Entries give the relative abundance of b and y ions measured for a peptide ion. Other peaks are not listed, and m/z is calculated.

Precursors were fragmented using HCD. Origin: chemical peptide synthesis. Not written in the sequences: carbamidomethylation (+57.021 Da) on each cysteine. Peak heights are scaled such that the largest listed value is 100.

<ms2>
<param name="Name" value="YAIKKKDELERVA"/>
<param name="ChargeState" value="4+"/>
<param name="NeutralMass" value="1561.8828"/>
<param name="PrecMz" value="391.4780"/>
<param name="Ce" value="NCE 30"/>
<mz_array>235.1077 345.2245 348.1918 405.9067 443.6014 458.9295 467.2804 474.2671 480.2614 488.7767 544.3090 545.3188 587.3511 608.3564 664.8984 716.3937 831.4207 959.5156</mz_array>
<intensity_array>17 44 4 9 32 20 81 100 12 6 26 5 20 68 5 10 11 8</intensity_array>
<label>"b2" "y3" "b3" "y10 3+" "y11 3+" "b11 3+" "y12 3+" "y4" "y8 2+" "b8 2+" "y9 2+" "b9 2+" "y5" "y10 2+" "y11 2+" "y6" "y7" "y8"</label>
</ms2>

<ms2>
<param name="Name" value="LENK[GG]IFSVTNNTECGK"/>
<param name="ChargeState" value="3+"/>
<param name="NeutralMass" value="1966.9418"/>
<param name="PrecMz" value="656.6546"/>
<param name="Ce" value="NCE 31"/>
<mz_array>147.1128 204.1343 243.1339 300.1610 364.1649 411.6742 462.1980 473.7533 493.2075 573.8113 594.2552 599.3148 628.7824 708.2981 712.3988 822.3411 859.4672 863.4149 923.3887 946.4993 1022.4572 1045.5676 1109.4891 1256.5576 1369.6416</mz_array>
<intensity_array>8 15 37 4 43 2 8 3 26 4 38 20 3 46 28 66 15 3 100 19 15 7 23 13 3</intensity_array>
<label>"y1" "y2" "b2" "b4 2+" "y3" "y7 2+" "y8 2+" "b7 2+" "y4" "b9 2+" "y5" "b4" "y11 2+" "y6" "b5" "y7" "b6" "y14 2+" "y8" "b7" "y9" "b8" "y10" "y11" "y12"</label>
</ms2>

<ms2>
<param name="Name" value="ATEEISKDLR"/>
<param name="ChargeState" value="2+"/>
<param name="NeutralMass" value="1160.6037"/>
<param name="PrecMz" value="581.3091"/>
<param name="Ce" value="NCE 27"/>
<mz_array>173.0921 175.1190 288.2030 302.1347 366.2242 403.2299 430.7455 431.1772 495.2667 531.3250 544.2613 545.7906 618.3569 631.2933 731.4410 860.4836 874.4153 989.5262</mz_array>
<intensity_array>9 5 100 4 2 5 9 16 22 5 5 18 32 2 17 12 46 12</intensity_array>
<label>"b2" "y1" "y2" "b3" "y6 2+" "y3" "y7 2+" "b4" "y8 2+" "y4" "b5" "y9 2+" "y5" "b6" "y6" "y7" "b8" "y8"</label>
</ms2>

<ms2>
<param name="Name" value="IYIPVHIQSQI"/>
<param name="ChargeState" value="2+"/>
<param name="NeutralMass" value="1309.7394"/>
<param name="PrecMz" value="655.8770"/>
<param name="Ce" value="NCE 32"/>
<mz_array>132.1019 260.1605 277.1547 347.1925 390.2387 475.2511 588.3351 723.4188 725.3940 824.4625 836.5029 921.5153 964.5615 1034.5994 1051.5935 1179.6521 1197.6626</mz_array>
<intensity_array>5 2 100 3 3 3 2 5 15 2 2 53 3 16 2 1 3</intensity_array>
<label>"y1" "y2" "b2" "y3" "b3" "y4" "y5" "b6" "y6" "y7" "b7" "y8" "b8" "y9" "b9" "b10" "y10"</label>
</ms2>

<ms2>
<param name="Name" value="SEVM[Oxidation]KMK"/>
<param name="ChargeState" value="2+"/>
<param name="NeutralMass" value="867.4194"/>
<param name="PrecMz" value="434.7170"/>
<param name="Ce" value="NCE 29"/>
<mz_array>147.1128 217.0819 277.1455 278.1533 316.1503 326.6797 391.2010 406.2483 463.1857 553.2836 652.3521 722.3212 781.3947</mz_array>
<intensity_array>34 100 2 20 10 21 11 25 7 41 89 2 7</intensity_array>
<label>"y1" "b2" "y4 2+" "y2" "b3" "y5 2+" "y6 2+" "y3" "b4" "y4" "y5" "b6" "y6"</label>
</ms2>

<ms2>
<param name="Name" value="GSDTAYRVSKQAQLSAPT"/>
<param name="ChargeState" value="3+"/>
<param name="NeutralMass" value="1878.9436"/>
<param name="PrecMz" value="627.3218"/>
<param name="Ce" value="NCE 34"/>
<mz_array>145.0608 217.1183 260.0877 288.1554 361.1354 432.1725 597.2991 632.8177 696.8469 751.3369 753.3890 796.9050 815.4258 832.4235 850.4053 937.4374 1065.5323 1193.5909 1264.6281</mz_array>
<intensity_array>4 100 3 4 4 3 4 3 3 7 2 2 1 4 6 8 3 2 3</intensity_array>
<label>"b2" "y2" "b3" "y3" "b4" "b5" "b11 2+" "b12 2+" "b13 2+" "b7" "b14 2+" "b15 2+" "y8" "b16 2+" "b8" "b9" "b10" "b11" "b12"</label>
</ms2>

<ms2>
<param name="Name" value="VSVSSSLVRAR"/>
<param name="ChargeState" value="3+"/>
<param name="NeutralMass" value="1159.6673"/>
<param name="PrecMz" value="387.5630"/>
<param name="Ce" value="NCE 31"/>
<mz_array>175.1190 187.1077 246.1561 351.2245 394.7405 438.2565 487.7907 501.3256 531.3067 701.4417 788.4737 875.5057</mz_array>
<intensity_array>19 16 2 2 8 52 54 1 100 2 2 4</intensity_array>
<label>"y1" "b2" "y2" "y6 2+" "y7 2+" "y8 2+" "y9 2+" "y4" "y10 2+" "y6" "y7" "y8"</label>
</ms2>